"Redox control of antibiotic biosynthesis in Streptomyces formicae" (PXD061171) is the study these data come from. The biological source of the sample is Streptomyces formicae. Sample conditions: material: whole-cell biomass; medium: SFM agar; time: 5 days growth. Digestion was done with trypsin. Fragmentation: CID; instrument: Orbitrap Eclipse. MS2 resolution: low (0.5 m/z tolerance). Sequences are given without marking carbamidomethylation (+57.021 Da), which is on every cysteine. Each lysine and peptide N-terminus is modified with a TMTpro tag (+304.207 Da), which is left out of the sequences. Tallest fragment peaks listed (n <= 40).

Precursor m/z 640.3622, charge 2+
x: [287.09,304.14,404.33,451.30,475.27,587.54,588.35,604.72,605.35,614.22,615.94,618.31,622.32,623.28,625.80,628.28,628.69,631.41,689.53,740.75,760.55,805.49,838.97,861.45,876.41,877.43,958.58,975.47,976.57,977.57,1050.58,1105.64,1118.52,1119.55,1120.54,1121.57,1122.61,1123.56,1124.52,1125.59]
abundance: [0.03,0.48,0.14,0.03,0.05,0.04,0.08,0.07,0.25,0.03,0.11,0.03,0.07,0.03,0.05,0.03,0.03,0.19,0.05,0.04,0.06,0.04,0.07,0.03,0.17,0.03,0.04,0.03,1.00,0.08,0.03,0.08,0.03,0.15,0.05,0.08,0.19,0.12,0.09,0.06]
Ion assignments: 304.14 [y2], 805.49 [y7], 876.41 [y8], 404.33 [b1], 475.27 [b2], 588.35 [b3], 689.53 [b4], 760.55 [b5], 861.45 [b6], 976.57 [b7], 1105.64 [b8], 958.58 [b7-18], 631.41 [prec-18^2], 877.43 [y8 isotope], 977.57 [b7 isotope]
Best candidate: VALTATDER
Match probability: 0.99
Other possibilities: n/a
Mods: only the fixed ones
Elemental formula: C48[13C]7H95N13[15N]2O19
Calculated mass: 1278.7104 Da
Precursor mass error: -0.4 ppm
Bonds covered: 8 of 8
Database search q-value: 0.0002
Protein match: N-succinyl-L,L-diaminopimelate aminotransferase alternative (KY5_5242, A0A291QEM9)
Taxon: Streptomyces formicae
Observed mass: 1278.710 Da
Stretches of unproven order: none